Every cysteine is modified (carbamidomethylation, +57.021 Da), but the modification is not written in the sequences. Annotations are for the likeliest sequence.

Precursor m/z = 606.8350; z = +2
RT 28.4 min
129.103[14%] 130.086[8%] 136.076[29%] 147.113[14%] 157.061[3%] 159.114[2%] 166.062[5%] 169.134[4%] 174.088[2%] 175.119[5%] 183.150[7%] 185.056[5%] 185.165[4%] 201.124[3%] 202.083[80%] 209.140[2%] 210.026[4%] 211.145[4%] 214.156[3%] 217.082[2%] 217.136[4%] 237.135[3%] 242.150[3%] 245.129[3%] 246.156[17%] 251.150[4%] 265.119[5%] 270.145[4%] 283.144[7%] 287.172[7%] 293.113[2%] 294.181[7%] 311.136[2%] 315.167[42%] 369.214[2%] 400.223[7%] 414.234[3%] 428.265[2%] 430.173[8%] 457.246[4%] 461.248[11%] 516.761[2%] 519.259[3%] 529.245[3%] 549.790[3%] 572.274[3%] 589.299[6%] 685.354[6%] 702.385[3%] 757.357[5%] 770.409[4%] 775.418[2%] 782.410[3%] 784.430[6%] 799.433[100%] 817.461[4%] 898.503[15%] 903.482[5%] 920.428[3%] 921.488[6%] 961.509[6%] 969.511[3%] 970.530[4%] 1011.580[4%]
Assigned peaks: {"174.088": "a2", "175.119": "y1", "183.150": "internal PI-CO", "185.056": "b2-NH3", "202.083": "b2", "211.145": "internal PI", "246.156": "y2", "287.172": "a3", "315.167": "b3", "400.223": "y7 2+", "414.234": "b4", "572.274": "y5-NH3", "589.299": "y5", "685.354": "y6-NH3", "702.385": "y6", "782.410": "y7-NH3", "799.433": "y7", "898.503": "y8", "1011.580": "y9"}
Best hit: SNIVPIVEDAR (confidence 0.99)
Formula: C52H89N15O18
Calculated monoisotopic mass: 1211.6510 Da
Mass error: +3.7 ppm
Matched intensity: 59%
Cleavages seen: 7 of 10
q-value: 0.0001
Measured neutral mass: 1211.655 Da
Residues the ladder does not order: S1-N2, V7-D9
Likely co-fragmented peptide: YEHVLDYFK [z=2] - y1 147.113, b2 293.113, y2 294.181, b3 430.173, y3 457.246, b4 529.245, b6 757.357, y6 784.430, y7 921.488

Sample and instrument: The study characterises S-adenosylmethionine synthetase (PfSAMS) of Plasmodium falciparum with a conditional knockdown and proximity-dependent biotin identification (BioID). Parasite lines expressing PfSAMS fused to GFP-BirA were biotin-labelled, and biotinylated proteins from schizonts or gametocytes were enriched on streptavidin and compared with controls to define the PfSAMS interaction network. Sample details: organism: Plasmodium falciparum; strain: NF54; extract: streptavidin pull-down of biotinylated proteins; method: nanoLC-MS/MS Orbitrap Exploris 480 DDA positive mode. Protease for the digest: trypsin. Peptides were fragmented with HCD.